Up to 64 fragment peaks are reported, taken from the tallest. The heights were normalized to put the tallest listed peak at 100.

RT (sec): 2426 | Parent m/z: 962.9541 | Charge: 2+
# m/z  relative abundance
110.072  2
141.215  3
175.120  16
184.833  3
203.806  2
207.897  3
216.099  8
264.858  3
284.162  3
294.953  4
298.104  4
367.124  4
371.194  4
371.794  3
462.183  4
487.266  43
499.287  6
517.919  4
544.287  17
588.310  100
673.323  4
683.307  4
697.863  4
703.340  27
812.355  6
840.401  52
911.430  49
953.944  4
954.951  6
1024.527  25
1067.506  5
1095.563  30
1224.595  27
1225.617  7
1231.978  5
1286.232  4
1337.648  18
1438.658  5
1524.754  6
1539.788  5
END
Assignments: 110.072 [H immonium]; 175.120 [y1]; 216.099 [b2]; 371.194 [internal GLEA]; 487.266 [y4]; 588.310 [y5]; 683.307 [b7-18]; 697.863 [y13^2+]; 703.340 [y6]; 812.355 [b8-18]; 840.401 [y7]; 911.430 [y8]; 953.944 [precursor-18^2+]; 1024.527 [y9]; 1067.506 [b11-18]; 1095.563 [y10]; 1224.595 [y11]; 1438.658 [b14]
Sequences that fit:
1) SQGEEGLEALAHDTPSQR - very high, 99%
Modifications: none
Formula: C78H125N25O32
Calculated monoisotopic mass: 1923.8922 Da
Bonds covered: 11 of 17
Protein: Electroneutral sodium bicarbonate exchanger 1 (SLC4A8, Q2Y0W8)
Location: 81-98
Taxon: Homo sapiens
Neutral mass: 1923.894 Da

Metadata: In terms of species, the sample is from Homo sapiens. Fragmentation used: HCD.